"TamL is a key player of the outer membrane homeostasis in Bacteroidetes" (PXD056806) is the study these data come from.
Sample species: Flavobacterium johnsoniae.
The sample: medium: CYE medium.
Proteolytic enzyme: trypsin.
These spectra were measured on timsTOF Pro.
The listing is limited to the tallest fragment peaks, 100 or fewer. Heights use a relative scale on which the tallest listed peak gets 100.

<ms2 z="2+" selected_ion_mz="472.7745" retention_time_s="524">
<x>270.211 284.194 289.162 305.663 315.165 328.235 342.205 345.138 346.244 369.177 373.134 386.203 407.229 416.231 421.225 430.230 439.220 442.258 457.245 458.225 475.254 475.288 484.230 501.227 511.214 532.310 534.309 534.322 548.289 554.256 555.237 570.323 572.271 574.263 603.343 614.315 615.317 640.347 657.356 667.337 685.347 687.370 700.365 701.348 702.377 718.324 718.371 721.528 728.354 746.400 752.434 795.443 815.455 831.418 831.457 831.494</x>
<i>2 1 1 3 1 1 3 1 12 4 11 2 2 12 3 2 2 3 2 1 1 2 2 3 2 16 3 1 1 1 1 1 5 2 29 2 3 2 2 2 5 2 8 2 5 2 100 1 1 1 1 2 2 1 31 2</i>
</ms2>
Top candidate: ILDAGEKAK
Conf.: very strong, 99%
Theoretical neutral mass: 943.5338 Da
Precursor mass error: +0.6 ppm
Bonds covered: 6 of 8
Measured neutral mass: 943.534 Da
Ion assignments: 315.165 [int. GEK] | 328.235 [y3-H2O] | 342.205 [b3] | 346.244 [y3] | 373.134 [int. DAGE] | 386.203 [int. AGEK] | 407.229 [y8-H2O(2+)] | 416.231 [y8(2+)] | 475.288 [y4] | 532.310 [y5] | 603.343 [y6] | 700.365 [y7-H2O] | 701.348 [y7-NH3] | 718.371 [y7] | 831.457 [y8]